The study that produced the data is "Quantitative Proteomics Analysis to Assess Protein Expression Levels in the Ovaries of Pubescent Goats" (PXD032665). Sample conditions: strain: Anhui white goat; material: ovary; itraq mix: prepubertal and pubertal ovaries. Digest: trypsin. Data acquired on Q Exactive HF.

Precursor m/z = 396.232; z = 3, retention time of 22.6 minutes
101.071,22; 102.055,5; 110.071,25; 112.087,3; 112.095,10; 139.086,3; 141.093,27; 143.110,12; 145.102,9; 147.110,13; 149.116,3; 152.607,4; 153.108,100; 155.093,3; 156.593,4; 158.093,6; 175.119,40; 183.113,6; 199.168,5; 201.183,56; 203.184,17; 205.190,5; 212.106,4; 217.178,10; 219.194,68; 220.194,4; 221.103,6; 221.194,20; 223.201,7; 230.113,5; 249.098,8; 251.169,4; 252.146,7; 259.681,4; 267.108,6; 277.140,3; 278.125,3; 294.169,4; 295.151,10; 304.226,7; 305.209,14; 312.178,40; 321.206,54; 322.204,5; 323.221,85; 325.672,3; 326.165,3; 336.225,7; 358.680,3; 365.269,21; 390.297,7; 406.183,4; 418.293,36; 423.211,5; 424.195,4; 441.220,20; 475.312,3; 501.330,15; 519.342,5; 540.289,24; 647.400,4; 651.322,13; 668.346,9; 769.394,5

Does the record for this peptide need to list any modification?
Yes, it has an iTRAQ 8-plex tag on the N-terminus.

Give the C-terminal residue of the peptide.
Arginine, written R.

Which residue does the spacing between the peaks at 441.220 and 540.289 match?
For a gap of 99.069, the match is valine (V), with residue mass 99.068.

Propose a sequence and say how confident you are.
[iTRAQ8plex]-LTQVEHR
Probability correct: 99%

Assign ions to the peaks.
imm. Q: 101.071
imm. E: 102.055
imm. H: 110.071
imm. R-NH3: 112.087
y2^2: 156.593
y1-NH3: 158.093
y1: 175.119
y3-H2O^2: 212.106
y2-H2O: 294.169
y2-NH3: 295.151
y2: 312.178
y5-H2O^2: 325.672
y5-NH3^2: 326.165
a1: 390.297
b1: 418.293
y3-H2O: 423.211
y3-NH3: 424.195
y3: 441.220
b2-H2O: 501.330
b2: 519.342
y4: 540.289
b3: 647.400
y5-NH3: 651.322
y5: 668.346
y6: 769.394

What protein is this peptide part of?
Pigment epithelium-derived factor (SERPINF1, Q95121, Bos taurus), residues 351 to 357 (not unique: other genes encoding it, 3).